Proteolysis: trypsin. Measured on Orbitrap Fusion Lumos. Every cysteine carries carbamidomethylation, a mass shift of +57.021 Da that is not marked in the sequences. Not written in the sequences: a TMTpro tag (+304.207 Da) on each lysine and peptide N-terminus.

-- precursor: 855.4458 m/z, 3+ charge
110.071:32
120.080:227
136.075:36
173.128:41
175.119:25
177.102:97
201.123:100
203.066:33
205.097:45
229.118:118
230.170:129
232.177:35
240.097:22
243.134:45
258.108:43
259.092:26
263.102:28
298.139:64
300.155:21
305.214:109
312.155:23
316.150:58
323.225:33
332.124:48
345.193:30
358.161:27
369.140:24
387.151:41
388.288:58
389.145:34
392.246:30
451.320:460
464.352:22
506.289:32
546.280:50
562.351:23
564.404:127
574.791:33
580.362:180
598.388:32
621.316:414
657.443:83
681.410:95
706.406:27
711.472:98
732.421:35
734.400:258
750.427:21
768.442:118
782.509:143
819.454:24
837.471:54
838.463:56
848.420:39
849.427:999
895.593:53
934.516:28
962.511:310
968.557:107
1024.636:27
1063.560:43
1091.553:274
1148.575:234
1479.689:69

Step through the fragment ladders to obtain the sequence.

A precursor at m/z 855.4458 with charge 3+ means a neutral mass of 2563.316 Da.

y ladder, read from the C-terminal end, beginning with water plus a proton (19.018):
y1 451.320: +432.302 = K(+304.21)
y2 580.362: +129.042 = E
y3 681.410: +101.048 = T
y4 768.442: +87.032 = S
y6 968.557: +200.115 = a mass that would fit L/I + S, or T + V
Taking the last y ion from MH+ leaves 1595.77 = a gap (residues unknown)

In the b series, reading runs from the N-terminus and begins at a proton (1.007):
b1 392.246: +391.239 = S with the terminal +304.21
b2 506.289: +114.043 = N
b3 621.316: +115.027 = D
b4 734.400: +113.084 = L/I
b5 849.427: +115.027 = D
b6 962.511: +113.084 = L/I
b7 1091.553: +129.042 = E
b8 1148.575: +57.022 = G

The complement of y 968.557 lies 448.20 from b 1148.575: a gap (residues unknown)

From these steps alone: SNDLDLEG<gap 448.20><gap 200.115>STEK. L is written for L/I.

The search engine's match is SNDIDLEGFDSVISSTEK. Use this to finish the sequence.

- FDSV: calculated 448.196, observed 448.20
- IS: calculated 200.116, observed 200.115
Its calculated mass is 2563.315 Da, and the precursor gives 2563.316.

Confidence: 99%
Interpreted peaks: F immonium at 120.080; internal IS-28 at 173.128; internal GF-28 at 177.102; internal IS at 201.123; internal DS at 203.066; internal GF at 205.097; internal DI at 229.118; internal LE at 243.134; internal FD at 263.102; internal LEG at 300.155; whole tag at 305.214; internal DLE at 358.161; b1 at 392.246; y1 at 451.320; b2 at 506.289; y2-18 at 562.351; y2 at 580.362; b3 at 621.316; y3 at 681.410; a4 at 706.406; b4 at 734.400; y4-18 at 750.427; y4 at 768.442; y5-18 at 837.471; b5 at 849.427; a6 at 934.516; b6 at 962.511; y6 at 968.557; a7 at 1063.560; b7 at 1091.553; b8 at 1148.575; b11-18 at 1479.689